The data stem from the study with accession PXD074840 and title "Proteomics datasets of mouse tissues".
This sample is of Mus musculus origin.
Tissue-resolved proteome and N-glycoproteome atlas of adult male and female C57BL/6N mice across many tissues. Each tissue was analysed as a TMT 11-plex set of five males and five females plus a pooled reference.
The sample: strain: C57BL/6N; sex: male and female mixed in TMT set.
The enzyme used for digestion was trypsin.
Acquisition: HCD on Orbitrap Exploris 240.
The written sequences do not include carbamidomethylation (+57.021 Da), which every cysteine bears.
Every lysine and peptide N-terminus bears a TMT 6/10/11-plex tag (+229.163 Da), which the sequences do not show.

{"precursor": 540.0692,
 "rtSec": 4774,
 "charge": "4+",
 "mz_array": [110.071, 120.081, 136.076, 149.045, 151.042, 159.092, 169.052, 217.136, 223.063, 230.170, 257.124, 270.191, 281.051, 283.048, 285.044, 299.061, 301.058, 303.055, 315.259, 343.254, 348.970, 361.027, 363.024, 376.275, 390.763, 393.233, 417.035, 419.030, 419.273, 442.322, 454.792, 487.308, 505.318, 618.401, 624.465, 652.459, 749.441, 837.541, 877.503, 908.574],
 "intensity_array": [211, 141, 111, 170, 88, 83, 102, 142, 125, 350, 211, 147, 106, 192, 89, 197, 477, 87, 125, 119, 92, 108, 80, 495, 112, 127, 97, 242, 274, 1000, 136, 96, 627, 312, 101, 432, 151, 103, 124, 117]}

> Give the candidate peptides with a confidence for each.
IVPLQGAQMLQMLEK (0.99)

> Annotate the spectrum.
intact tag = 230.170, internal QGA = 257.124, a1 = 315.259, b1 = 343.254, y1 = 376.275, b2 = 442.322, y2-H2O = 487.308, y2 = 505.318, y3 = 618.401, a4 = 624.465, b4 = 652.459, y4 = 749.441, b6 = 837.541, y5 = 877.503, b7 = 908.574

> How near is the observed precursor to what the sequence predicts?
The error is +0.5 ppm, given a calculated m/z of 540.0690.

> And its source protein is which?
Glycine N-acyltransferase (Glyat, Q91XE0), residues 2 to 16.

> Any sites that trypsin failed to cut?
The peptide contains none.